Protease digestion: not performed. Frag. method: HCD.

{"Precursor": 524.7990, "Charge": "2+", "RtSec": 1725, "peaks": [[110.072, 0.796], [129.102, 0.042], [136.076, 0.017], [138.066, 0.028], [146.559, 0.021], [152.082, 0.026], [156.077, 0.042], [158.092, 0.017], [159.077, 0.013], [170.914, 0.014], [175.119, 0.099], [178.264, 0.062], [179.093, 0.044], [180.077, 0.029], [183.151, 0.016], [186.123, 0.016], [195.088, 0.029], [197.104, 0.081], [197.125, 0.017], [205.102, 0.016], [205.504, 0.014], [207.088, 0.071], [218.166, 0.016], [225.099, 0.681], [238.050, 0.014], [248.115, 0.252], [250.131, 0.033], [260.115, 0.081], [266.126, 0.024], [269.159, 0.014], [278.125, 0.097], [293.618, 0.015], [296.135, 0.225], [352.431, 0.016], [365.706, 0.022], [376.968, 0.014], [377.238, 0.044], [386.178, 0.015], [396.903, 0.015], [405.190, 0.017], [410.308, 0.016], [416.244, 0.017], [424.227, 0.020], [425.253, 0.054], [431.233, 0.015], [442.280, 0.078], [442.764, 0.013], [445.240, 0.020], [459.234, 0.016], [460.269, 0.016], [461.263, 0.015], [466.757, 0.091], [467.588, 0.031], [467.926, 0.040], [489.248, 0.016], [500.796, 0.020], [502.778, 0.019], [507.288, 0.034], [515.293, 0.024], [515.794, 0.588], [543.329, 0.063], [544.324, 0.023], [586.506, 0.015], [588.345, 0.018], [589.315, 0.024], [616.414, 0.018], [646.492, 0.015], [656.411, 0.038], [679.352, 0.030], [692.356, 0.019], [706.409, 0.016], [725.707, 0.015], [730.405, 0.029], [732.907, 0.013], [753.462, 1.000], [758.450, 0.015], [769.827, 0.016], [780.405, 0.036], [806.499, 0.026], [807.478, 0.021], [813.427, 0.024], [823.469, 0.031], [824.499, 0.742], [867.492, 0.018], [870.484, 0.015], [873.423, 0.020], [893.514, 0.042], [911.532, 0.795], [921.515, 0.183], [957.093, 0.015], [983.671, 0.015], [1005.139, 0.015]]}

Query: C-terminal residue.
Arginine, R.

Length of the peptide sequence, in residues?
Residues: 10.

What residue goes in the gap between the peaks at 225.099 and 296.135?
A residue mass of 71.037, that of alanine (A), matches the observed gap of 71.036.

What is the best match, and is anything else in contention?
HSAPLTPVAR
ID confidence: 0.99
Alternatives: none found

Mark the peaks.
y(7) 753.46
immonium H 110.07
y(9) 911.53
y(8) 824.50
b(2) 225.10
precursor-H2O++ 515.79
b(3) 296.14
y(1) 175.12
b(3)-H2O 278.13
a(2) 197.10
y(4) 442.28
b(2)-H2O 207.09
y(5) 543.33
y(4)-NH3 425.25
y(7)++ 377.24
y(9)-H2O 893.51
y(6) 656.41
b(6)-H2O 589.32
y(8)-NH3 807.48
y(1)-NH3 158.09
int SA 159.08

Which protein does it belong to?
KAT8 regulatory NSL complex subunit 1 (KANSL1, Q7Z3B3), residues 998 to 1007.

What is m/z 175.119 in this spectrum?
Peak at m/z 175.119, assigned y(1): the last residue (R), charge 1+.